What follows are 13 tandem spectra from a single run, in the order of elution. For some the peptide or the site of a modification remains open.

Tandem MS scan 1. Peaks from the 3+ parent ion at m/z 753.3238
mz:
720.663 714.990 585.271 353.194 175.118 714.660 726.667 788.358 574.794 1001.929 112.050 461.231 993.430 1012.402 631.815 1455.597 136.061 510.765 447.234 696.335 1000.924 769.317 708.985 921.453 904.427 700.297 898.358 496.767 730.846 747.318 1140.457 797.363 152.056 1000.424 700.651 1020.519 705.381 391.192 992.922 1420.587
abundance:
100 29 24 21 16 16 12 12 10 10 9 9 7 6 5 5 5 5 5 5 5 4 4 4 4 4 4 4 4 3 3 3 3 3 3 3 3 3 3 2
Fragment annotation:
- y(1), 175.118
- b(3)++, 353.194
- y(3), 391.192
- b(5)++, 461.231
- b(6)++, 510.765
- b(7)++, 574.794
- y(5), 585.271
- b(8)++, 631.815
- b(9)++, 696.335
- y(6), 700.297
- b(3), 705.381
- p-H3PO4+++, 720.663
- b(10)-H3PO4++, 730.846
- p-H2O+++, 747.318
- y(7)-H3PO4, 769.317
- b(11)-H3PO4++, 788.358
- y(8)-H3PO4, 898.358
- b(5)-NH3, 904.427
- b(5), 921.453
- b(15)-H3PO4++, 993.430
- y(9)-H3PO4, 1012.402
- b(6), 1020.519
- y(10)-H3PO4, 1140.457
- y(13)-H3PO4, 1455.597
Candidate: [TMTpro]-REDSEVQNES[Phospho]DGHTDR
Confidence: 0.99
Formula: C79[13C]7H138N27[15N]2O40P; Calculated monoisotopic mass: 2256.9569 Da; Error: -3.2 ppm; Residues whose order the peaks leave open: R1-D3, S4-E5, G12-H13, T14-D15

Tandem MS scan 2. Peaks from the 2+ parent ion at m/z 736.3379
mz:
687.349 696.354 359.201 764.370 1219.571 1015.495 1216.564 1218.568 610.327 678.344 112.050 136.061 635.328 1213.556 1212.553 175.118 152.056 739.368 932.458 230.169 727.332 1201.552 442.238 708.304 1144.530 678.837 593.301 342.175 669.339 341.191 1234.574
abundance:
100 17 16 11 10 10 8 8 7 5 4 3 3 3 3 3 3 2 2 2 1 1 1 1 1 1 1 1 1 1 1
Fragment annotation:
- y(1), 175.118
- y(3)-H2O, 341.191
- y(3)-NH3, 342.175
- y(3), 359.201
- y(4)-H3PO4, 442.238
- y(6)-H3PO4, 610.327
- b(4), 635.328
- p-H3PO4++, 687.349
- y(6), 708.304
- p-H2O++, 727.332
- y(7)-H3PO4, 739.368
- b(5), 764.370
- b(7), 932.458
- b(8)-H3PO4, 1015.495
Candidate: [TMTpro]-GSGEEPAT[Phospho]PSR
Confidence: 0.99
Formula: C51[13C]7H96N15[15N]2O25P; Calculated monoisotopic mass: 1470.6676 Da; Error: -4.3 ppm; Residues whose order the peaks leave open: G1-E4, P6-A7, P9-S10

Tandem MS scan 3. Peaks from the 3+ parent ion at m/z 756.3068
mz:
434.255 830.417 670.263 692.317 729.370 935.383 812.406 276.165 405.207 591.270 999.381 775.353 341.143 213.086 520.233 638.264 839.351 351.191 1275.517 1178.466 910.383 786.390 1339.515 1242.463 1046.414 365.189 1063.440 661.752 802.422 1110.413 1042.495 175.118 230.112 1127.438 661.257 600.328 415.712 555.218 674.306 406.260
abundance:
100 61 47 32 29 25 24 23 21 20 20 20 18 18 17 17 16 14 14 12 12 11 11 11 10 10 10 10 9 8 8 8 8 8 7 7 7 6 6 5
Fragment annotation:
- y(1), 175.118
- int PD, 213.086
- y(2), 276.165
- int PDQ, 341.143
- y(3), 405.207
- a(1), 406.260
- b(1), 434.255
- y(4), 520.233
- y(9)-H2O++, 555.218
- y(5), 591.270
- b(3)-H3PO4, 600.328
- y(11)-CH4SO++, 638.264
- y(11)-H2O++, 661.257
- y(11)-NH3++, 661.752
- y(11)++, 670.263
- y(6)-H2O, 674.306
- y(6), 692.317
- b(4)-H3PO4, 729.370
- y(7)-CH4SO, 775.353
- b(5)-H3PO4, 830.417
- y(7), 839.351
- b(5)-H2O, 910.383
- y(8)-CH4SO, 935.383
- y(8), 999.381
- b(7)-H3PO4, 1042.495
- y(9)-CH4SO, 1063.440
- y(9)-NH3, 1110.413
- y(9), 1127.438
- y(10)-CH4SO, 1178.466
- y(10), 1242.463
- y(11)-CH4SO, 1275.517
- y(11), 1339.515
Candidate: [TMTpro]-EPS[Phospho]ETPDQC[Carbamidomethyl]M[Oxidation]TADETR
Confidence: 0.98
Formula: C80[13C]7H141N22[15N]2O40PS2; Calculated monoisotopic mass: 2265.9091 Da; Error: -4.7 ppm; Residues whose order the peaks leave open: P2-T5

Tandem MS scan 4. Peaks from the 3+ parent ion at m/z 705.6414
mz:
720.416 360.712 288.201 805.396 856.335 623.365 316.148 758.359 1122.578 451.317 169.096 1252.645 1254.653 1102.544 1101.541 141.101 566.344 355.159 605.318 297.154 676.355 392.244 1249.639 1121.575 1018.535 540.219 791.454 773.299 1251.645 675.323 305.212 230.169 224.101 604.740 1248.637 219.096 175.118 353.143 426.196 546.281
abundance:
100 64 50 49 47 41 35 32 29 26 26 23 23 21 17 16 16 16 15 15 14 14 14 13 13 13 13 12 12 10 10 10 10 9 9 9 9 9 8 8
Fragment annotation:
- whole tag, 305.212
- int EAPG, 355.159
- y(4)++, 360.712
- y(1), 451.317
- b(3)-H3PO4, 546.281
- y(2), 566.344
- y(3), 623.365
- b(4)-H3PO4, 675.323
- y(4), 720.416
- b(4), 773.299
- y(5), 791.454
- b(5)-H3PO4, 856.335
Candidate: [TMTpro]-S[Phospho]GDET[Phospho]PGSEAPGDK[TMTpro]
Confidence: 0.25

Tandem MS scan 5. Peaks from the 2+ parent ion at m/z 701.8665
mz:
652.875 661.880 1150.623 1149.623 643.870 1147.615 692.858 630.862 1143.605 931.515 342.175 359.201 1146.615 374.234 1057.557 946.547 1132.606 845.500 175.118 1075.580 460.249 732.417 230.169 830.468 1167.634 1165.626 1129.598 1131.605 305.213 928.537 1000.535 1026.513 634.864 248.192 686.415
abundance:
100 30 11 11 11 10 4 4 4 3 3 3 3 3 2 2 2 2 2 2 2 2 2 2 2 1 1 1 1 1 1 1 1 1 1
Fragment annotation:
- y(1), 175.118
- whole tag, 305.213
- y(3)-NH3, 342.175
- y(3), 359.201
- y(4), 460.249
- p-H3PO4++, 652.875
- y(6), 686.415
- p-H2O++, 692.858
- b(5)-H3PO4, 732.417
- y(8), 830.468
- b(6)-H3PO4, 845.500
- y(9), 931.515
- b(7)-H3PO4, 946.547
- b(7)-H2O, 1026.513
Candidate: [TMTpro]-S[Phospho]TGSLLTPSR
Confidence: 0.95
Formula: C50[13C]7H101N14[15N]2O22P; Calculated monoisotopic mass: 1401.7190 Da; Error: -0.4 ppm; Residues whose order the peaks leave open: G3-S4, P8-S9

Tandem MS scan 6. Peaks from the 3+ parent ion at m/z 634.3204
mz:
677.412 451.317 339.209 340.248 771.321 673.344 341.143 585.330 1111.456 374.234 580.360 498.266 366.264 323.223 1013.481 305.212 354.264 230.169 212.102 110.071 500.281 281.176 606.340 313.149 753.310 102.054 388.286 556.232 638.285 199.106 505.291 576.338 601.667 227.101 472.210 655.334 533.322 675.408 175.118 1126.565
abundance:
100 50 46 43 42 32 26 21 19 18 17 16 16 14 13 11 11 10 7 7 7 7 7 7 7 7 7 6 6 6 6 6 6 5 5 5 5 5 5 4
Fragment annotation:
- immonium E, 102.054
- int PE-CO, 199.106
- int PGG, 212.102
- int PE, 227.101
- whole tag, 305.212
- y(3)++, 339.209
- int PGGE, 341.143
- y(1), 451.317
- b(1), 472.210
- y(2), 580.360
- p-H3PO4+++, 601.667
- b(3)-H2O, 638.285
- b(4)-H3PO4, 673.344
- y(3), 677.412
- b(4)-H2O, 753.310
- b(4), 771.321
- b(8)-H3PO4, 1013.481
- b(8), 1111.456
- b(9)-H3PO4, 1126.565
Candidate: [TMTpro]-S[Phospho]PSDPGGELPEK[TMTpro]
Confidence: 0.99
Formula: C67[13C]14H132N15[15N]4O30P; Calculated monoisotopic mass: 1899.9476 Da; Error: -4.3 ppm; Residues whose order the peaks leave open: P2-D4, P5-E8

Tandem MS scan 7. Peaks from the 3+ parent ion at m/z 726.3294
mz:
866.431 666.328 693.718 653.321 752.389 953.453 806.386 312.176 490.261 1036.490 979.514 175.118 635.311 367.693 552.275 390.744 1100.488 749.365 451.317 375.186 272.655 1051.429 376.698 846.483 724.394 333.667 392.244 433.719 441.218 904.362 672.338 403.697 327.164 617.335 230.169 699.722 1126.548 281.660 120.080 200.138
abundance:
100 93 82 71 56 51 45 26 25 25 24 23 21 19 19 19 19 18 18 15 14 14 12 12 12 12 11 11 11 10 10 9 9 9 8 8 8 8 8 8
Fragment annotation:
- immonium F, 120.080
- y(1), 175.118
- y(2), 312.176
- y(5)++, 333.667
- y(6)-H3PO4++, 375.186
- b(1), 392.244
- y(7)-H3PO4++, 403.697
- y(3), 441.218
- b(2), 552.275
- b(3)-H2O, 635.311
- b(3), 653.321
- y(5), 666.328
- a(4), 724.394
- y(6)-H3PO4, 749.365
- b(4), 752.389
- y(7)-H3PO4, 806.386
- b(5), 866.431
- y(7), 904.362
- y(8)-H3PO4, 953.453
- b(6), 979.514
- y(8), 1051.429
- y(9)-H3PO4, 1100.488
- b(7), 1126.548
Candidate: [TMTpro]-SC[Carbamidomethyl]TVNIM[Oxidation]FGT[Phospho]PQEHR
Confidence: 0.99
Formula: C82[13C]7H143N24[15N]2O31PS2; Calculated monoisotopic mass: 2175.9767 Da; Error: -4.7 ppm; Residues whose order the peaks leave open: G9-T10, P11-Q12

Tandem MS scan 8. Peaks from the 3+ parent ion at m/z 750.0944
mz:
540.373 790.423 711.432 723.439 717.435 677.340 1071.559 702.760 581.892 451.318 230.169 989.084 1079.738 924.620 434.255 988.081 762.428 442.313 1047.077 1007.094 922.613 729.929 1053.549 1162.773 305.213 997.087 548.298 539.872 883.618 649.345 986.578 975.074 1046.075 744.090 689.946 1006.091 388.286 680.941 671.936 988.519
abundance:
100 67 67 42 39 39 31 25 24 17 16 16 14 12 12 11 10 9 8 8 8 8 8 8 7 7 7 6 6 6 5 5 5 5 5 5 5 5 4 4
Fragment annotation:
- whole tag, 305.213
- b(1), 434.255
- y(2)++, 442.313
- y(1), 451.318
- y(4)++, 540.373
- b(2), 548.298
- y(5)-H3PO4++, 581.892
- a(3), 649.345
- b(3), 677.340
- y(7)-H3PO4++, 680.941
- p-H3PO4+++, 717.435
- y(7)++, 729.929
- p-H2O+++, 744.090
- a(4), 762.428
- b(4), 790.423
- y(2), 883.618
- b(6), 988.519
- b(7)-H3PO4, 1071.559
- y(4), 1079.738
- y(5)-H3PO4, 1162.773
Candidate: [TMTpro]-ENELPTT[Phospho]PVK[TMTpro]K[TMTpro]
Confidence: 0.99
Formula: C79[13C]21H170N17[15N]6O31P; Calculated monoisotopic mass: 2247.2697 Da; Error: -3.7 ppm; Residues whose order the peaks leave open: P5-T6, P8-V9

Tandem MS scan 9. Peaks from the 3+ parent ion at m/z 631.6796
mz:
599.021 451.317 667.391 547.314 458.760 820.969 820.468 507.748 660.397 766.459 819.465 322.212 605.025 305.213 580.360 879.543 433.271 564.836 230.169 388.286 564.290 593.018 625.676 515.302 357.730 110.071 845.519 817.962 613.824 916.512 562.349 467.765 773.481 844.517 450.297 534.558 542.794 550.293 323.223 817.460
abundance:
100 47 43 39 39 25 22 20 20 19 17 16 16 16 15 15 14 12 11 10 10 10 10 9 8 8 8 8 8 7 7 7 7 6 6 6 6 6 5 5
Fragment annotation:
- whole tag, 305.213
- b(3)-H3PO4++, 322.212
- b(4)-H3PO4++, 357.730
- y(1), 451.317
- b(6)-H3PO4++, 458.760
- b(6)++, 507.748
- b(7)-H3PO4++, 515.302
- y(2)-H2O, 562.349
- b(7)++, 564.290
- b(8)-H3PO4++, 564.836
- y(2), 580.360
- p-H3PO4+++, 599.021
- b(8)++, 613.824
- p-H2O+++, 625.676
- y(3), 667.391
- y(4), 766.459
- y(5), 879.543
- b(6)-H3PO4, 916.512
Candidate: [TMTpro]-RLS[Phospho]ASDIVSEK[TMTpro]
Confidence: 0.98
Formula: C66[13C]14H140N17[15N]4O28P; Calculated monoisotopic mass: 1892.0265 Da; Error: -5.0 ppm; Residues whose order the peaks leave open: R1-D6

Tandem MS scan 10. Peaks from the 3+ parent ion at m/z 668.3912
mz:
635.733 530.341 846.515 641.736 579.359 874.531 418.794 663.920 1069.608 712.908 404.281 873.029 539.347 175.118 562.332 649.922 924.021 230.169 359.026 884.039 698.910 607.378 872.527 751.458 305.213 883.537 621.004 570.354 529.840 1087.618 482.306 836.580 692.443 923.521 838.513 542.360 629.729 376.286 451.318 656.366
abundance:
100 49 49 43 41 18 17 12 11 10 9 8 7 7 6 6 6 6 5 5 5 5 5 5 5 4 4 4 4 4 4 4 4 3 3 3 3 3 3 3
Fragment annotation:
- y(1), 175.118
- whole tag, 305.213
- a(1), 376.286
- b(1), 404.281
- b(2)++, 418.794
- y(4), 482.306
- b(5)-H3PO4++, 530.341
- y(5)-NH3, 562.332
- y(5), 579.359
- b(7)-H3PO4++, 607.378
- p-H3PO4+++, 635.733
- b(7)++, 656.366
- b(8)-H3PO4++, 663.920
- y(6), 692.443
- b(8)++, 712.908
- y(12)-H3PO4++, 751.458
- b(2), 836.580
- y(8), 846.515
- y(11)-H3PO4, 1069.608
Candidate: [TMTpro]-VK[TMTpro]PGS[Phospho]PGLPPPLR
Confidence: 0.98
Formula: C77[13C]14H154N19[15N]4O24P; Calculated monoisotopic mass: 2002.1626 Da; Error: -5.4 ppm; Residues whose order the peaks leave open: P3-S5, P6-G7, P10-L12

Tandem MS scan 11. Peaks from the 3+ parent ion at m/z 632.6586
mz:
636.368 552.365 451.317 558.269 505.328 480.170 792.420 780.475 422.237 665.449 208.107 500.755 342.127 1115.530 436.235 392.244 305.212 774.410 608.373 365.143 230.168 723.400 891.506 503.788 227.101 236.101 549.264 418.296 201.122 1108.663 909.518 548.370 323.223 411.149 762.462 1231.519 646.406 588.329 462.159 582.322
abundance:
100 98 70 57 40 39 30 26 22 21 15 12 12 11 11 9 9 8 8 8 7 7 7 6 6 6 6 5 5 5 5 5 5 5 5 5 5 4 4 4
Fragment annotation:
- int PE, 227.101
- whole tag, 305.212
- int PED, 342.127
- b(1), 392.244
- y(1), 451.317
- y(6)++, 503.788
- b(2), 505.328
- y(2), 552.365
- a(3), 608.373
- b(3), 636.368
- y(3), 665.449
- b(4), 723.400
- y(4)-H2O, 762.462
- y(4), 780.475
- b(5)-H3PO4, 792.420
- y(5)-H2O, 891.506
- y(5), 909.518
- b(8), 1231.519
Candidate: [TMTpro]-SLMSS[Phospho]PEDLTK[TMTpro]
Confidence: 0.98
Formula: C66[13C]14H137N14[15N]4O29PS; Calculated monoisotopic mass: 1894.9608 Da; Error: -3.6 ppm; Residues whose order the peaks leave open: none

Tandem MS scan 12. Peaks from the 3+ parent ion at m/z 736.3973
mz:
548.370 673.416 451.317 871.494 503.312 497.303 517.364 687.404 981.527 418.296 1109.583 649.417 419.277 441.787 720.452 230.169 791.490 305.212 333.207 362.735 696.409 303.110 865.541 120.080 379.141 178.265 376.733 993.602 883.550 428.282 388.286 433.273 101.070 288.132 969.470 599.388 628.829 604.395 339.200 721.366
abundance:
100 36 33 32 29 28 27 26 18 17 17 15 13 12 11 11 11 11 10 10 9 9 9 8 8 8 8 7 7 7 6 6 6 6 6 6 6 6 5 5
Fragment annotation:
- immonium Q, 101.070
- immonium F, 120.080
- int C[Carbamidomethyl]AA, 303.110
- whole tag, 305.212
- int PLQ, 339.200
- int FC[Carbamidomethyl]A, 379.141
- b(1), 418.296
- y(1), 451.317
- b(2), 517.364
- y(2), 548.370
- b(3), 604.395
- y(3), 649.417
- b(4)-H3PO4, 673.416
- y(4), 720.452
- y(5), 791.490
- b(6)-H3PO4, 883.550
- b(6), 981.527
- b(7), 1109.583
Candidate: [TMTpro]-IVSS[Phospho]PLQFC[Carbamidomethyl]AATPK[TMTpro]
Confidence: 0.98
Formula: C84[13C]14H162N19[15N]4O29PS; Calculated monoisotopic mass: 2206.1718 Da; Error: -0.8 ppm; Residues whose order the peaks leave open: S4-L6, F8-C9

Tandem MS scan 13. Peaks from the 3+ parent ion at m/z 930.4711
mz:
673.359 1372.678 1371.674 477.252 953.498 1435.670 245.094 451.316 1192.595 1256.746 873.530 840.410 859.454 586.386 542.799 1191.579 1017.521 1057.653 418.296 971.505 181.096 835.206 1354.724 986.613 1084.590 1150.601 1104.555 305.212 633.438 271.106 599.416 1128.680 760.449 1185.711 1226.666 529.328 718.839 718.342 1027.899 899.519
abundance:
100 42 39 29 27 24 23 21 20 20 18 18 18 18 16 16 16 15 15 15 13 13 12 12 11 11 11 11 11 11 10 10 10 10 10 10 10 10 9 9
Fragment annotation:
- int PM[Oxidation], 245.094
- whole tag, 305.212
- b(1), 418.296
- b(3)-H3PO4, 586.386
- y(6), 673.359
- y(14)++, 718.342
- y(14)++ iso1, 718.839
- b(5)-H3PO4, 760.449
- b(5)-H2O, 840.410
- y(8), 859.454
- b(6)-H3PO4, 873.530
- b(6)-H2O, 953.498
- b(6), 971.505
- b(7)-H3PO4, 986.613
- y(10), 1017.521
- b(8)-H3PO4, 1057.653
- b(7), 1084.590
- y(11), 1104.555
- b(9)-H3PO4, 1128.680
- b(10)-H3PO4, 1185.711
- y(12), 1191.579
- b(9), 1226.666
- b(11)-H3PO4, 1256.746
- b(11), 1354.724
- y(14)-CH4SO, 1371.674
- y(14)-CH4SO iso1, 1372.678
- y(14), 1435.670
Candidate: [TMTpro]-LS[Phospho]VSSLLAAGAPM[Oxidation]SSSASVPNLSSR
Confidence: 0.80
Lower-ranked matches: [TMTpro]-LSVS[Phospho]SLLAAGAPM[Oxidation]SSSASVPNLSSR 0.15
The peaks do not settle the modification site.

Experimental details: The sample: fraction: 1. Peptides were produced with trypsin as the protease. Fragmentation was carried out by HCD.